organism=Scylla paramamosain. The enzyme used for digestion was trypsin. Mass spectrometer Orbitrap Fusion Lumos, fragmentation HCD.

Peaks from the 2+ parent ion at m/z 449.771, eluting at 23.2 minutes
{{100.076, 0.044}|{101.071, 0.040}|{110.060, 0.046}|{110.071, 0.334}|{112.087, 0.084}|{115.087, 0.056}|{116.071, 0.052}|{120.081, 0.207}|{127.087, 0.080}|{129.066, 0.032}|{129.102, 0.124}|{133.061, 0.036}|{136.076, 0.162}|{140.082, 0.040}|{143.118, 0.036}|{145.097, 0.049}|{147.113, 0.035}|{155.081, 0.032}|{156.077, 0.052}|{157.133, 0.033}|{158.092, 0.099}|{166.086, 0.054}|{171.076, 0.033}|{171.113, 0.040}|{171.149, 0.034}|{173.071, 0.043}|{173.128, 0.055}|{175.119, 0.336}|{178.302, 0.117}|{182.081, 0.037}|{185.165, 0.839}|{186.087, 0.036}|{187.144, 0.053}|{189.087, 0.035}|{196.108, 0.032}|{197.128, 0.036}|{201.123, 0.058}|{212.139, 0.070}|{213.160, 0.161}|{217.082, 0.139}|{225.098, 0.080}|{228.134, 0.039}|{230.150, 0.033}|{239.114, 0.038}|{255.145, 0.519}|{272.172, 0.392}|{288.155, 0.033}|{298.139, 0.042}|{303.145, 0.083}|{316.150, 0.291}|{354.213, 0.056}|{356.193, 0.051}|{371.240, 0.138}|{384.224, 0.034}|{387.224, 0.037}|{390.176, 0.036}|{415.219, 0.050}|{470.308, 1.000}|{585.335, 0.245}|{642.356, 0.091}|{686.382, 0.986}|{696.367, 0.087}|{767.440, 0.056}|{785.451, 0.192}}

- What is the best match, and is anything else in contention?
  IVTDVVPR
Certainty: 99%

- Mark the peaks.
  m/z 112.087: R-NH3 immonium
m/z 158.092: y1-NH3
m/z 173.128: internal-VT-CO
m/z 175.119: y1
m/z 185.165: a2
m/z 189.087: internal-TD-CO
m/z 197.128: internal-VP
m/z 201.123: internal-VT
m/z 213.160: b2
m/z 217.082: internal-TD
m/z 255.145: y2-NH3
m/z 272.172: y2
m/z 298.139: internal-VTD-H2O
m/z 316.150: internal-VTD
m/z 354.213: y3-NH3
m/z 371.240: y3
m/z 384.224: y7-H2O²⁺
m/z 415.219: internal-VTDV
m/z 470.308: y4
m/z 585.335: y5
m/z 686.382: y6
m/z 767.440: y7-H2O
m/z 785.451: y7

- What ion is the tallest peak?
  The ion y4 gives the peak at m/z 470.308; it corresponds to the last 4 residues (VVPR), charge 1+.